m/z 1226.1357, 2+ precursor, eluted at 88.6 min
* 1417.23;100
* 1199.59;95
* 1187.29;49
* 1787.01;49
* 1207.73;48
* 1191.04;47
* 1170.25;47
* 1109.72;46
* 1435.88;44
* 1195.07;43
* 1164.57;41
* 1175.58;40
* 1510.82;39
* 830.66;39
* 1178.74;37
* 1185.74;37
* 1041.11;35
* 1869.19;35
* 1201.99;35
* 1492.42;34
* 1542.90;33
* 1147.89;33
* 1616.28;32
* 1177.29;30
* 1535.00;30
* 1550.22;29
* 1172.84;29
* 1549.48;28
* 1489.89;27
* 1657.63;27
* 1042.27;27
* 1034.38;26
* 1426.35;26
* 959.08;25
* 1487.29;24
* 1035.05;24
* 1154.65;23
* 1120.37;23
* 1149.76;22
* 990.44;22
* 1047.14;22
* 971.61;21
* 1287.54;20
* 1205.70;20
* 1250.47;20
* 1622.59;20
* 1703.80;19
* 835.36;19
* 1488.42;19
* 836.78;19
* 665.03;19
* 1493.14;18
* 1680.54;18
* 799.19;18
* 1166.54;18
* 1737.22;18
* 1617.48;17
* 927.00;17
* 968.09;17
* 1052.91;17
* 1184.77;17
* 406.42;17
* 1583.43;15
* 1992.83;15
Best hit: [+229.1629]-WEAVDESELEAQAVTTSK[+229.1629]
Reliability: 90%
Mods: a TMT 6/10/11-plex tag on the N-terminus and a TMT 6/10/11-plex tag on K18
Monoisotopic mass: 2450.2582 Da
Precursor mass error: -0.6 ppm
Explained intensity: 9%
From protein: U2 snRNP-associated SURP motif-containing protein (U2SURP, O15042)
Residues: 761-778
Protein's organism: Homo sapiens
Fragment matches:
665.03,y4
835.36,y6
959.08,b6
1034.38,y8
1175.58,b8
1492.42,y12

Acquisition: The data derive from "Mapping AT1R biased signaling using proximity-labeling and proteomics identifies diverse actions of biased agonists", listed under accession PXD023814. Sample source (organism): Homo sapiens. Doxycycline-induced AT1R-APEX cells, biotin-phenol/H2O2 labeling, TCA precipitation, streptavidin enrichment, LysC/trypsin on-bead digestion, SL-TMT labeling and pooling, Sep-Pak C18; Orbitrap Fusion / Fusion Lumos LC-MS/MS. Sample conditions: material: cells (streptavidin-enriched proximity-labeled proteins); genotype: doxycycline-inducible AT1R-APEX overexpression; extract: biotin-streptavidin enrichment; method: TMT multiplexed labeling, Orbitrap. Protease used: trypsin. Note that fragmentation was by CID. Low-resolution MS/MS; allow 0.5 m/z on fragment masses.